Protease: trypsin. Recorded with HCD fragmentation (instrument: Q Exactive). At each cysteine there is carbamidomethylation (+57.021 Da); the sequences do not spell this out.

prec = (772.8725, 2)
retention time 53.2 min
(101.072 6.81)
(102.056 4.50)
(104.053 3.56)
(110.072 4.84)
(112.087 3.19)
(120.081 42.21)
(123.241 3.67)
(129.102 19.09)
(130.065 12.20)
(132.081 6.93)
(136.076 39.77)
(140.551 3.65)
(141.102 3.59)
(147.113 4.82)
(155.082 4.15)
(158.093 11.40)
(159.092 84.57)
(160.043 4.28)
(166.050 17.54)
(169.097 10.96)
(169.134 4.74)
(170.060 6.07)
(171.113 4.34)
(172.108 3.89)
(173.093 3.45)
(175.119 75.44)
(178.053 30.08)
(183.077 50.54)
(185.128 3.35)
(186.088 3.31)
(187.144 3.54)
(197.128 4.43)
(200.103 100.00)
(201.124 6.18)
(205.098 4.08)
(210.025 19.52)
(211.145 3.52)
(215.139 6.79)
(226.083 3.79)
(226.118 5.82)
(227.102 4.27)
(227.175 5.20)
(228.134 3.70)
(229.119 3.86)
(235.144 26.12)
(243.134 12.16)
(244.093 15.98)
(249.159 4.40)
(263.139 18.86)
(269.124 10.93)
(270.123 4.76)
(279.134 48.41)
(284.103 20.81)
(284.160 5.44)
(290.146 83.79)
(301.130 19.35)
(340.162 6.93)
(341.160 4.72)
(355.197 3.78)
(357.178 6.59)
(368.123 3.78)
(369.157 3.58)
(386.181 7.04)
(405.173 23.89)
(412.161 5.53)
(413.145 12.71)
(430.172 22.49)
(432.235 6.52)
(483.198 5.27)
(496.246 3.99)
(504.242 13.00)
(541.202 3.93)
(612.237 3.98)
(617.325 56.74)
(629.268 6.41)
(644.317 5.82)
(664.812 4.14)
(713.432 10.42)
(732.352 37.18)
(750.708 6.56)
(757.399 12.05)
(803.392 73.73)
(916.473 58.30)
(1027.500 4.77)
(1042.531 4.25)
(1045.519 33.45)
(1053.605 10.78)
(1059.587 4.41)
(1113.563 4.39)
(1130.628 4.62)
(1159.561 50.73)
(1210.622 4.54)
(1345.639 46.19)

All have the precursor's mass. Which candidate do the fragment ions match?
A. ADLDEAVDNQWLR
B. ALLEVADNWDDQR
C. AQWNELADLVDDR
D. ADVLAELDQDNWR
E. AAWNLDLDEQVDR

Answer: C (AQWNELADLVDDR). Number of matched b and y ions: 1 for A, 2 for B, 14 for C, 1 for D and 2 for E.

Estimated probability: 99%
Fragment annotation: b2 200.103, immonium W 159.092, y2 290.146, y1 175.119, y7 803.392, y8 916.473, y5 617.325, y10 1159.561, b2-17 183.077, y11 1345.639, y6 732.352, y9 1045.519, y3 405.173, internal-WNE 430.172, internal-WN 301.130, internal-NE 244.093, y4 504.242, internal-EL 243.134, y1-17 158.093, b3 386.181, immonium Q 101.072, internal-EL-28 215.139, internal-NEL 357.178, b5 629.268, internal-DL-28 201.124, internal-WNE-18 412.161, b4-17 483.198, y9-18 1027.500, immonium E 102.056, y11-17^2 664.812, b5-17 612.237, a2 172.108, internal-DL 229.119, internal-NE-18 226.083, b3-17 369.157, internal-LA 185.128, immonium R-17 112.087